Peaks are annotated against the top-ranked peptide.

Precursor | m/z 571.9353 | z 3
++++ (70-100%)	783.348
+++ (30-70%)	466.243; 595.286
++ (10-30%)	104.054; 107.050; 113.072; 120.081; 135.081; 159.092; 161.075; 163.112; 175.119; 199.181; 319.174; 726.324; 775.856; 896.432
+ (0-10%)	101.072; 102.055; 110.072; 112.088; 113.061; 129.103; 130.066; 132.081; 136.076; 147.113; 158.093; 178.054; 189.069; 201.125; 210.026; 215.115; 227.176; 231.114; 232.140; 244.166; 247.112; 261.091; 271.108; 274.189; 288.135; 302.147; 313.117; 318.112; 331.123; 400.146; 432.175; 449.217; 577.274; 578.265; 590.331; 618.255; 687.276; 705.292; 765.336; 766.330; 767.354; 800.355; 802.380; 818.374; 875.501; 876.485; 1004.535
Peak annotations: 783.35: y7; 466.24: y4; 595.29: y5; 896.43: y8; 104.05: immonium M; 726.32: y6; 120.08: immonium F; 319.17: y3; 199.18: int(LL-CO); 159.09: immonium W; 175.12: y1; 161.08: int(GM-CO); 687.28: b6-H2O; 201.13: int(SL); 189.07: int(GM); 800.36: b7-H2O; 577.27: y5-H2O; 158.09: y1-NH3; 102.06: immonium E; 227.18: int(LL); 232.14: y2; 818.37: b7; 302.15: y3-NH3; 705.29: b6; 449.22: y4-NH3; 101.07: immonium Q; 215.12: y2-NH3; 618.26: b5; 318.11: int(GME); 261.09: int(ME); 765.34: y7-H2O; 766.33: y7-NH3; 578.27: y5-NH3; 432.18: int(TSQD); 288.14: b2; 112.09: immonium R-NH3
Sequence: WTSQDSLLGMEFSGR (99%)
Mods: none
Theoretical neutral mass: 1712.7828 Da
Bonds covered: 11 of 14
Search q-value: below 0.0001
Source protein: Fatty acid synthase (FASN, P49327)
Residues: 1592-1606
Organism: Homo sapiens
Observed mass: 1712.784 Da
Residues whose order the peaks leave open: W1-T2, S3-D5

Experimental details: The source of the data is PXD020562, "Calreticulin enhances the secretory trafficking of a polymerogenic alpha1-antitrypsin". Derived from Homo sapiens. Recorded for this sample: strain: Huh7.5; material: hepatoma cells; treatment: transfected with eYFP-ATZ; extract: GFP-Trap pull-down of eYFP-ATZ. Cleaved with trypsin. Dissociation method: HCD.